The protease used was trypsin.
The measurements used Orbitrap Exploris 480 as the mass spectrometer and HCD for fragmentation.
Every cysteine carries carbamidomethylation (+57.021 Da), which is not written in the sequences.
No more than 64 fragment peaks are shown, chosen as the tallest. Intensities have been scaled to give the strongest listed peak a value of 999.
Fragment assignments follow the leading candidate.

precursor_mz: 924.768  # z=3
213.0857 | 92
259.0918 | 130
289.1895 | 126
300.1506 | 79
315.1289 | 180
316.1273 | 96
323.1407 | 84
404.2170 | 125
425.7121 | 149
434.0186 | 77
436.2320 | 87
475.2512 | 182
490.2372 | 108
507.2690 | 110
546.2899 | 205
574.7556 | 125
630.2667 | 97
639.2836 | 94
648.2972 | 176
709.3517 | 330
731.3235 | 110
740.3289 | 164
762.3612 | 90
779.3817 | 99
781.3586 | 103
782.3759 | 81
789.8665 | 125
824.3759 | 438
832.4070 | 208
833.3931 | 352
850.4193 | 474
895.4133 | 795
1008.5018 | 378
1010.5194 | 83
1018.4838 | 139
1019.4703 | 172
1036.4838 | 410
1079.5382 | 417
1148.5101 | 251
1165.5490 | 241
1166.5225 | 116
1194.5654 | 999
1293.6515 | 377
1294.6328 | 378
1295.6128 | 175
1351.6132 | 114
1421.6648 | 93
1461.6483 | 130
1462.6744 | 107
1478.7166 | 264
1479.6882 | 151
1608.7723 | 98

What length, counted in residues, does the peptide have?
27 residues long.

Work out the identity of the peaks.
* 289.19 = y3
* 404.22 = y4
* 475.25 = y5
* 546.29 = y6
* 709.35 = y7
* 824.38 = y8
* 895.41 = y9
* 1008.50 = y10
* 1079.54 = y11
* 1194.57 = y12
* 1293.65 = y13
* 1421.66 = y14
* 1478.72 = y15
* 323.14 = b3
* 436.23 = b4
* 507.27 = b5
* 779.38 = b8
* 850.42 = b9
* 425.71 = b9^2+
* 1036.48 = b10
* 1165.55 = b11
* 1351.61 = b13
* 1479.69 = b14
* 740.33 = b14^2+
* 789.87 = b15^2+
* 490.24 = b5-NH3
* 648.30 = b7-NH3
* 762.36 = b8-NH3
* 832.41 = b9-H2O
* 833.39 = b9-NH3
* 1018.48 = b10-H2O
* 1019.47 = b10-NH3
* 1148.51 = b11-NH3
* 574.76 = b11-NH3^2+
* 639.28 = b12-NH3^2+
* 1461.65 = b14-H2O
* 731.32 = b14-H2O^2+
* 781.36 = b15-NH3^2+
* 259.09 = internal EE
* 315.13 = internal EGQ
* 316.13 = internal WE

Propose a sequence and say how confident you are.
QHGLAGTNAWEEGQVDALADYAADAAK (99%)